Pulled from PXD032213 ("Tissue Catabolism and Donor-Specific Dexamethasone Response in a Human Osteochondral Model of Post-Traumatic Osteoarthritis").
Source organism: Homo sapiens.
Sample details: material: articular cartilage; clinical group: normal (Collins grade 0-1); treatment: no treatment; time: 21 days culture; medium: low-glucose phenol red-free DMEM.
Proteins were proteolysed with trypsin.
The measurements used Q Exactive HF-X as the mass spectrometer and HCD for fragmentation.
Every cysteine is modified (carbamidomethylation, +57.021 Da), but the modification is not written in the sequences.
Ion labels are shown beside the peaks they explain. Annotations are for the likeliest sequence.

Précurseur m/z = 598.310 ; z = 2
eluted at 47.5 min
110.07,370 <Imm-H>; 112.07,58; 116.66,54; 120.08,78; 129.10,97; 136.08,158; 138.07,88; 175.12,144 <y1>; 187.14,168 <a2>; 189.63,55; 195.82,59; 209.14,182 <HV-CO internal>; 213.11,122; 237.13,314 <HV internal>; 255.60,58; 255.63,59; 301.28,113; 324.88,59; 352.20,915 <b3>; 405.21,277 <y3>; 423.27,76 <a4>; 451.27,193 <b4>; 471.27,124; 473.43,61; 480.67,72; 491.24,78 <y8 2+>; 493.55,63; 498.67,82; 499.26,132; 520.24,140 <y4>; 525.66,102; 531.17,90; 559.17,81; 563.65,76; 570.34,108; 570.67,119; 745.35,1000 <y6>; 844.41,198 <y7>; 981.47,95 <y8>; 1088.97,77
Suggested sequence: TLHVPQDTER
P(correct): 99%
Not ruled out: nothing close
Chemical formula: C50H82N16O18
Monoisotopic mass: 1194.5993 Da
Matched intensity: 65%
Bond coverage: 6 of 9
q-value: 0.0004
Source protein: Cartilage intermediate layer protein 1 (CILP, O75339)
Position in protein: 527-536
Taxon: Homo sapiens
Neutral mass: 1194.605 Da
Specificity: one end was not made by the enzyme
Stretches of unproven order: T1-L2, P5-Q6, T8-E9